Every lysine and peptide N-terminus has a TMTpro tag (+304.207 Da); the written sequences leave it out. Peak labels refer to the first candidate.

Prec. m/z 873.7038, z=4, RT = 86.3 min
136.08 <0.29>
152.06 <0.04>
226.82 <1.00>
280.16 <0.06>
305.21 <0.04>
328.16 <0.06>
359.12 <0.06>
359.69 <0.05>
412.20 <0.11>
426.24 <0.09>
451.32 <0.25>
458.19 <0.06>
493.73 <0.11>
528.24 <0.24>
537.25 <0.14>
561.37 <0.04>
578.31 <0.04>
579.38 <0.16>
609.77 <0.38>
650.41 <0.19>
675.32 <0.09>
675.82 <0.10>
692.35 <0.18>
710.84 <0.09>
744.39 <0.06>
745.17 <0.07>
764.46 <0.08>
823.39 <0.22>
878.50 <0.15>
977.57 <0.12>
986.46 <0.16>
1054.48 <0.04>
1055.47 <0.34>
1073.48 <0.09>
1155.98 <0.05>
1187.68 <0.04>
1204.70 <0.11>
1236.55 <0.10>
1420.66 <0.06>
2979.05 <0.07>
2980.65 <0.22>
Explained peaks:
* 451.32 = y1
* 579.38 = y2
* 650.41 = y3
* 764.46 = y4
* 878.50 = y5
* 977.57 = y6
* 1204.70 = y8
* 578.31 = b3
* 692.35 = b4
* 823.39 = b5
* 986.46 = b6
* 1073.48 = b7
* 1236.55 = b8
* 1420.66 = b10
* 561.37 = y2-H2O
* 1187.68 = y8-NH3
* 675.32 = b4-NH3
* 1055.47 = b7-H2O
* 328.16 = internal-VNN
* 359.12 = internal-QDD
* 426.24 = internal-PTVQ
* 458.19 = internal-VQDD
* 136.08 = immonium Y
* 305.21 = intact tag
Sequences that fit:
  SADNMYSYLALVQDDPTVQVVNNAQK	99%
Molecular formula: C140[13C]14H245N35[15N]4O50S; Precursor error: -1.1 ppm; Bonds covered: 14 of 25; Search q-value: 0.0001; Precursor neutral mass: 3490.786 Da

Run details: Enzyme: trypsin. Spectrometer: Orbitrap Fusion Lumos.